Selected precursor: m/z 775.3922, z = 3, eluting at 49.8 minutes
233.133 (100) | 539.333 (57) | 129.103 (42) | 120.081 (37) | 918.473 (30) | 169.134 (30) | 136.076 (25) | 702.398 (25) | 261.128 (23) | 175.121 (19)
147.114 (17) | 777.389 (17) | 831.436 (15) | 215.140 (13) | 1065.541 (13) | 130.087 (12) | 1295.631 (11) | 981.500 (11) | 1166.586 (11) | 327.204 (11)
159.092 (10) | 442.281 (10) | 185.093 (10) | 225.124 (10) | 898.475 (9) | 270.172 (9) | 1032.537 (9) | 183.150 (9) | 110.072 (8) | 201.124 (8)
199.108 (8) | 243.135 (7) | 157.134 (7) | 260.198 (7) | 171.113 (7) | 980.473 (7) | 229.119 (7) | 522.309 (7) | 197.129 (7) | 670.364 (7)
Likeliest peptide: M[+15.9949]IPTKPM[+15.9949]VVETFSEYPPLGR (prob. 0.99)
Modified residues: oxidation on M1 and oxidation on M7
Calculated mass: 2323.1592 Da
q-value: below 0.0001
Measured neutral mass: 2323.155 Da
Residues whose order the peaks leave open: M1-I2, P3-V9, P17-G19
Peaks accounted for:
233.133 (100) [a2] | 539.333 (57) [y5] | 129.103 (42) [n/a] | 120.081 (37) [F immonium] | 918.473 (30) [y8] | 169.134 (30) [n/a] | 136.076 (25) [Y immonium] | 702.398 (25) [y6] | 261.128 (23) [b2] | 175.121 (19) [y1]
147.114 (17) [n/a] | 777.389 (17) [n/a] | 831.436 (15) [y7] | 215.140 (13) [n/a] | 1065.541 (13) [y9] | 130.087 (12) [n/a] | 1295.631 (11) [y11] | 981.500 (11) [n/a] | 1166.586 (11) [y10] | 327.204 (11) [PTK internal]
159.092 (10) [n/a] | 442.281 (10) [y4] | 185.093 (10) [n/a] | 225.124 (10) [n/a] | 898.475 (9) [n/a] | 270.172 (9) [y5 2+] | 1032.537 (9) [y18 2+] | 183.150 (9) [n/a] | 110.072 (8) [n/a] | 201.124 (8) [VE-CO internal]
199.108 (8) [PT internal] | 243.135 (7) [n/a] | 157.134 (7) [n/a] | 260.198 (7) [n/a] | 171.113 (7) [LG internal] | 980.473 (7) [n/a] | 229.119 (7) [VE internal] | 522.309 (7) [y5-NH3] | 197.129 (7) [b2-CH4SO] | 670.364 (7) [PTKPM[+15.9949]V internal]

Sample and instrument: Digestion of the proteins employed trypsin. For these spectra the fragmentation method was HCD.